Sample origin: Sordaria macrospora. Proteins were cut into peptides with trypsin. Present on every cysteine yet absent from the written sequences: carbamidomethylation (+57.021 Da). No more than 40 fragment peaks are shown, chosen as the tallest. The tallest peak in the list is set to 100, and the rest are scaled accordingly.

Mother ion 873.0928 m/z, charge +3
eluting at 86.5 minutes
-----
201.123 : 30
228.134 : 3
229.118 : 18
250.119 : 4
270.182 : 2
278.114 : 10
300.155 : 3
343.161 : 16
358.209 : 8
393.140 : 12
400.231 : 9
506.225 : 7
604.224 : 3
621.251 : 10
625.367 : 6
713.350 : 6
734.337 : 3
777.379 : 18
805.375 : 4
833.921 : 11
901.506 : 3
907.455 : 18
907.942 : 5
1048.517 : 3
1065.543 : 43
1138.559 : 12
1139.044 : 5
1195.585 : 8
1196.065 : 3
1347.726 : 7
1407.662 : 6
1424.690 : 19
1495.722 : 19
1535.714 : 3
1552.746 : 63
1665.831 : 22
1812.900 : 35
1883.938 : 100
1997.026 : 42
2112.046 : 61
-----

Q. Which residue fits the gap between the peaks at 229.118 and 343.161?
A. Observed difference: 114.043. Matching residue: asparagine (N). Residue mass: 114.043.

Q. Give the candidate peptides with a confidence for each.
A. DINYDIAFIGAPFDTGTSYRPGAR
Confidence in the match: near certain, 99%

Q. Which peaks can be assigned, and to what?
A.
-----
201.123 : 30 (a2)
228.134 : 3 (internal IN)
229.118 : 18 (b2)
250.119 : 4 (internal NY-CO)
270.182 : 2 (unassigned)
278.114 : 10 (internal NY)
300.155 : 3 (internal DIA)
343.161 : 16 (b3)
358.209 : 8 (unassigned)
393.140 : 12 (internal NYD)
400.231 : 9 (y4)
506.225 : 7 (b4)
604.224 : 3 (b5-NH3)
621.251 : 10 (b5)
625.367 : 6 (unassigned)
713.350 : 6 (unassigned)
734.337 : 3 (b6)
777.379 : 18 (a7)
805.375 : 4 (b7)
833.921 : 11 (unassigned)
901.506 : 3 (unassigned)
907.455 : 18 (unassigned)
907.942 : 5 (unassigned)
1048.517 : 3 (unassigned)
1065.543 : 43 (unassigned)
1138.559 : 12 (unassigned)
1139.044 : 5 (unassigned)
1195.585 : 8 (unassigned)
1196.065 : 3 (unassigned)
1347.726 : 7 (unassigned)
1407.662 : 6 (y13-NH3)
1424.690 : 19 (y13)
1495.722 : 19 (y14)
1535.714 : 3 (b14-NH3)
1552.746 : 63 (b14)
1665.831 : 22 (y16)
1812.900 : 35 (y17)
1883.938 : 100 (y18)
1997.026 : 42 (y19)
2112.046 : 61 (y20)
-----

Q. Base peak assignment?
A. At m/z 1883.938: y18, corresponding to the last 18 residues (AFIGAPFDTGTSYRPGAR), charge 1+.